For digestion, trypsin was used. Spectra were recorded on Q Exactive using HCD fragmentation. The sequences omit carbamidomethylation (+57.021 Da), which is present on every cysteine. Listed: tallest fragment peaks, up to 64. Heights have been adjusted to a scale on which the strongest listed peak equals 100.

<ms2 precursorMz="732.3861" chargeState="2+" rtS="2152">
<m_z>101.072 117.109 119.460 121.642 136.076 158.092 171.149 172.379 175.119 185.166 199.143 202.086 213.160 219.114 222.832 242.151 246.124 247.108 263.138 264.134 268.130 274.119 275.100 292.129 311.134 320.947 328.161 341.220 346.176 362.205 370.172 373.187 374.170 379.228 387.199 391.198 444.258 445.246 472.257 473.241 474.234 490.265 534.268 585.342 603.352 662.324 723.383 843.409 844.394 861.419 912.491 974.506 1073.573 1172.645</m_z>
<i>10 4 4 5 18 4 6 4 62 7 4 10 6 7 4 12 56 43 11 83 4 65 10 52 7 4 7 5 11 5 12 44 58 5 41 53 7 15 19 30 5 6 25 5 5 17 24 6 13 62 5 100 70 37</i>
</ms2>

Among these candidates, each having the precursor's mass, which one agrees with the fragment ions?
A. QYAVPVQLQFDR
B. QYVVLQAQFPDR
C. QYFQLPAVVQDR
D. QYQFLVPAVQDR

B fits best. Matched b and y fragment ions: 3 for A, 12 for B, 3 for C and 3 for D.

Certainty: 99%
Marked peaks:
ion	m/z
a1+	101.072
Y immonium	136.076
y1-NH3+	158.092
internal VV-CO	171.149
y1+	175.119
internal VL-CO	185.166
internal VV	199.143
internal VL	213.160
internal LQ	242.151
internal YV	263.138
a2+	264.134
b2-H2O+	274.119
b2-NH3+	275.100
b2+	292.129
internal QAQ	328.161
internal VLQ	341.220
internal YVV	362.205
y3-NH3+	370.172
b3-H2O+	373.187
b3-NH3+	374.170
y3+	387.199
b3+	391.198
b4-H2O+	472.257
b4-NH3+	473.241
b4+	490.265
y4+	534.268
b5-H2O+	585.342
b5+	603.352
y5+	662.324
prec-H2O++	723.383
y7-H2O+	843.409
y7-NH3+	844.394
y7+	861.419
b8-H2O+	912.491
y8+	974.506
y9+	1073.573
y10+	1172.645